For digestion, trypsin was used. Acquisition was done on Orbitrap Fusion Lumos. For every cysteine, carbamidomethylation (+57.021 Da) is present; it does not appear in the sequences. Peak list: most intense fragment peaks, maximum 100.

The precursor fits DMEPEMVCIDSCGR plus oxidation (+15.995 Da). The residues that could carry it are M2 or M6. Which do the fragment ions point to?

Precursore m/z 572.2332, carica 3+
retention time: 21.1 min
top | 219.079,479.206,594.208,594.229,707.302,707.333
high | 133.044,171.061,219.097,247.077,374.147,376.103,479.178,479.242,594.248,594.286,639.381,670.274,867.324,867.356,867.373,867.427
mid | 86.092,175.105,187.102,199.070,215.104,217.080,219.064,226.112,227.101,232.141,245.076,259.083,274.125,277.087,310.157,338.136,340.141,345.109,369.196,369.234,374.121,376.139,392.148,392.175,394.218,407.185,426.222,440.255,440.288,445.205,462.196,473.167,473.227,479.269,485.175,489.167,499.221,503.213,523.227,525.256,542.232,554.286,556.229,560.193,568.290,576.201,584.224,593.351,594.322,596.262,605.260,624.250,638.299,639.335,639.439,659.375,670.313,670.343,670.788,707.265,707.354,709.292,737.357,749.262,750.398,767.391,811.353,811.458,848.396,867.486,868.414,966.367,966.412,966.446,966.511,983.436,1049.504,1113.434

Result: site M6, DMEPEM[Oxidation]VCIDSCGR. M6, not M2, is consistent with b2 at 247.077, b3 at 376.103 and y11(2+) at 670.274.

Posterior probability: 99%
What each peak is:
y2	232.14
y3	392.18
y4	479.21
y5	594.23
y6	707.30
y7	867.36
y8	966.41
y9	1113.43
y11(2+)	670.27
b2	247.08
b3	376.10
b4	473.17
b6	749.26
y5-H2O	576.20
b5-H2O	584.22
a2	219.08
immonium C(cam)	133.04